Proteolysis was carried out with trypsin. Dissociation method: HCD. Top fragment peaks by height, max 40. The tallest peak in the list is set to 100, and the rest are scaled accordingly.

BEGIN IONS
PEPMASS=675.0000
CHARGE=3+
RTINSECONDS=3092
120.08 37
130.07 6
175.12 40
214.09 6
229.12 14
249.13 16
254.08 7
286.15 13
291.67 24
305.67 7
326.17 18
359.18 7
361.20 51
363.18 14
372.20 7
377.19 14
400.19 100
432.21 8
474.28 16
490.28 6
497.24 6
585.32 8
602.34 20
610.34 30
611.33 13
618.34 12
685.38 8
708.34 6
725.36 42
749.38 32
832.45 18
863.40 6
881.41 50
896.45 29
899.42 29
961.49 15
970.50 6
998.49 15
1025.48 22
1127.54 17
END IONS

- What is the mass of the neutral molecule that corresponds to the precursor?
  It comes to 2021.978 Da, via (m/z − 1.00728) × 3.

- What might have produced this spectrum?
  #1 RENPLDSSVEFM[Oxidation]QIWR (confidence 90%)

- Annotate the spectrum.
  175.12 y1, 361.20 y2, 474.28 y3, 602.34 y4, 749.38 y5, 896.45 y6, 1025.48 y7, 286.15 b2, 400.19 b3, 497.24 b4, 249.13 b4++, 610.34 b5, 305.67 b5++, 725.36 b6, 363.18 b6++, 899.42 b8, 998.49 b9, 1127.54 b10, 585.32 y4-NH3, 685.38 y5-CH4SO, 832.45 y6-CH4SO, 961.49 y7-CH4SO, 708.34 b6-NH3, 881.41 b8-H2O, 372.20 a3, 970.50 a9, 229.12 internal LD, 326.17 internal PLD, 120.08 immonium F

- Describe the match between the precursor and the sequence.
  Compared with the calculated m/z (674.9949), the error amounts to +7.5 ppm.